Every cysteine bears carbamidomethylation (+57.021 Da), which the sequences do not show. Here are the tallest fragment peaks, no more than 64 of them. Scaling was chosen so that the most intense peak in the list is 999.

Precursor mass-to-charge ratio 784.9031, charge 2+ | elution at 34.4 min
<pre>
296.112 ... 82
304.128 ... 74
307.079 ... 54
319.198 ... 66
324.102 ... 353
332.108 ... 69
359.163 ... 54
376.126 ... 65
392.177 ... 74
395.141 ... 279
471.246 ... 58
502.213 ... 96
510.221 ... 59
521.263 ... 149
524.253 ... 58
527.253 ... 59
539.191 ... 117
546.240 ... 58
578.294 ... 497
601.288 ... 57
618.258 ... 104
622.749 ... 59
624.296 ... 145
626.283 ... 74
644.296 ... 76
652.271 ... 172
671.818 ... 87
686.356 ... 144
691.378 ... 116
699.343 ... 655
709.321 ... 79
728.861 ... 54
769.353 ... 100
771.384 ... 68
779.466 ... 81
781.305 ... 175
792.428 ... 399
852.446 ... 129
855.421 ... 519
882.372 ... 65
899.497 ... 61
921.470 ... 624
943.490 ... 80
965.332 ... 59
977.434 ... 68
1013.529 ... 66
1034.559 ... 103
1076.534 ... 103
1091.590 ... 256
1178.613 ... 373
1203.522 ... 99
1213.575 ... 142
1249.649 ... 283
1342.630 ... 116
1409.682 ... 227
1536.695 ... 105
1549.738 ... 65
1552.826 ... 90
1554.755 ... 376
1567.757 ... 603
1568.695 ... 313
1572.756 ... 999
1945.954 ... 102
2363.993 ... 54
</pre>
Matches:
* ILEDSGVGVPEYYK (strong)
Modifications: none | Theoretical neutral mass: 1567.7770 Da | Intensity explained: 16% | Backbone bonds with an ion: 6 of 13 | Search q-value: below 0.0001 | Protein match: Phosphoadenosine phosphosulfate reductase (Fjoh_3011, A5FFI6) | Location: 245-258 | Protein's organism: Flavobacterium johnsoniae | Order not fixed by the main ion series: S5-V7, P10-K14
Ion assignments: 471.25 [b4], 671.82 [y12++], 699.34 [y5], 771.38 [b8], 852.45 [b9-H2O], 855.42 [y7], 1213.58 [y11], 1342.63 [y12]

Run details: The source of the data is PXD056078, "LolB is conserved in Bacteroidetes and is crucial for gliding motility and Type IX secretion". The material is from Flavobacterium johnsoniae. Digestion protease: trypsin. Acquisition was done on timsTOF Pro.